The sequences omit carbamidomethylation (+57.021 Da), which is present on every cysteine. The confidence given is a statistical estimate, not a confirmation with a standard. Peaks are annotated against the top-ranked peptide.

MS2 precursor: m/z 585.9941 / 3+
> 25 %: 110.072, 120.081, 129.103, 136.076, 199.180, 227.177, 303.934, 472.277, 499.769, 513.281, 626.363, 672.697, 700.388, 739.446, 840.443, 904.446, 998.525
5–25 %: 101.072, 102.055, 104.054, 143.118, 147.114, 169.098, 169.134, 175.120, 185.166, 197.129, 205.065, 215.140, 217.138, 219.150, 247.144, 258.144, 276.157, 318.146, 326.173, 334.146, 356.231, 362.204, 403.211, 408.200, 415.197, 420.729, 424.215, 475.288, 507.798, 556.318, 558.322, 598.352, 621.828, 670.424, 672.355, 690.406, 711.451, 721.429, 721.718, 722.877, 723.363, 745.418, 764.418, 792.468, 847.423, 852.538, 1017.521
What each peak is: {"y1 +K": 147.11, "y2 +E": 276.16, "y4 +PV": 472.28, "y6 +LD": 700.39, "y7 +M(+15.99)": 847.42, "y7^2": 424.22, "y8 +G": 904.45, "y9 +L": 1017.52, "b5": 513.28, "b6 +I": 626.36, "b7 +L": 739.45, "b8 +L": 852.54, "y1-H2O": 129.10, "y2-H2O": 258.14, "y8-CH4SO": 840.44, "b7-H2O": 721.43, "a7": 711.45, "internal-LGM(+15.99)": 318.15, "internal-LDP": 326.17, "immonium E": 102.06, "immonium M": 104.05}
Leading candidate: GRDLAILLGM(+15.99)LDPVEK (confidence 0.99)
Theoretical neutral mass: 1754.9601 Da
Precursor mass error: +0.2 ppm
Measured neutral mass: 1754.960 Da
Residues whose order the peaks leave open: G1-A5, L11-D12, P13-V14

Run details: Sample organism: Mus musculus. The sample: genotype: wild type; health: healthy. The digest was prepared with trypsin. Recorded with HCD fragmentation (instrument: Q Exactive HF-X).